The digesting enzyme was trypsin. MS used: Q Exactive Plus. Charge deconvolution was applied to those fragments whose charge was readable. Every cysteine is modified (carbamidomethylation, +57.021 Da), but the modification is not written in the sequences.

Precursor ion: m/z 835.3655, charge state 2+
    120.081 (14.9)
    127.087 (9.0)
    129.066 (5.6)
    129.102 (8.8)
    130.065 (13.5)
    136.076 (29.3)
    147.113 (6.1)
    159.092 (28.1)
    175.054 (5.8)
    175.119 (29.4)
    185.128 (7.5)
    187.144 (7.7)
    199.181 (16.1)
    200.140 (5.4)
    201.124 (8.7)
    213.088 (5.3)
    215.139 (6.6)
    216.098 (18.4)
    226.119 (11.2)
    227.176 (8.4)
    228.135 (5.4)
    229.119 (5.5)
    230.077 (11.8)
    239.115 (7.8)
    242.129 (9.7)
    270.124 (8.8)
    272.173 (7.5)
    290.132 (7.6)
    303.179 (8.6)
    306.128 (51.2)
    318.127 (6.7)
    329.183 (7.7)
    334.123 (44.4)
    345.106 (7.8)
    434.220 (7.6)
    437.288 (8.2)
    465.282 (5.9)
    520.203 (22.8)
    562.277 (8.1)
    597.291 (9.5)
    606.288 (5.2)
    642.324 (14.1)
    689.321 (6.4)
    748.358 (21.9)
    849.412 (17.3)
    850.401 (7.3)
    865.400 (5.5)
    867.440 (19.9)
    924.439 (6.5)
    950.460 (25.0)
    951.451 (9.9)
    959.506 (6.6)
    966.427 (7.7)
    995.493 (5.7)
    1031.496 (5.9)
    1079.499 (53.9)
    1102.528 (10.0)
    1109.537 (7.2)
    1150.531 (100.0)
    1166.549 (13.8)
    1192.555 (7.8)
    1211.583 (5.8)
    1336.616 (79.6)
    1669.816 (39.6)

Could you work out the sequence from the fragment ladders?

The precursor appears at m/z 835.3655 with charge 2+; its neutral mass is 1668.716 Da.

From a start of water plus a proton (19.018), the y ions read from the C-terminal end:
y1 175.119: +156.101 = R
y2 303.179: +128.060 = Q
y3 434.220: +131.041 = M
y4 562.277: +128.057 = Q
y5 748.358: +186.081 = W
y6 849.412: +101.054 = T
y7 950.460: +101.048 = T
y8 1079.499: +129.039 = E
y9 1150.531: +71.032 = A
y10 1336.616: +186.085 = W
Spacing between the final y ion and MH+: 333.11 = a gap that could be M(+15.99) + W

b series, N-terminal end first, starting from the mass of a proton (1.007):
b2 334.123: +333.116 = a gap that could be M(+15.99) + W
b3 520.203: +186.080 = W

Combined: <gap 333.116>WAETTWQMQR. These steps give only the mass of each gap.

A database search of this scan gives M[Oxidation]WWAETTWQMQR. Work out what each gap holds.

- M[Oxidation]W: calculated 333.115, observed 333.116
The peptide's calculated mass is 1668.718 Da.

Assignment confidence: confident
Labelled peaks: 159.092 [imm(W)]; 175.119 [y1]; 270.124 [b2-CH4SO]; 303.179 [y2]; 306.128 [a2]; 334.123 [b2]; 434.220 [y3]; 520.203 [b3]; 562.277 [y4]; 748.358 [y5]; 849.412 [y6]; 950.460 [y7]; 1079.499 [y8]; 1150.531 [y9]; 1336.616 [y10]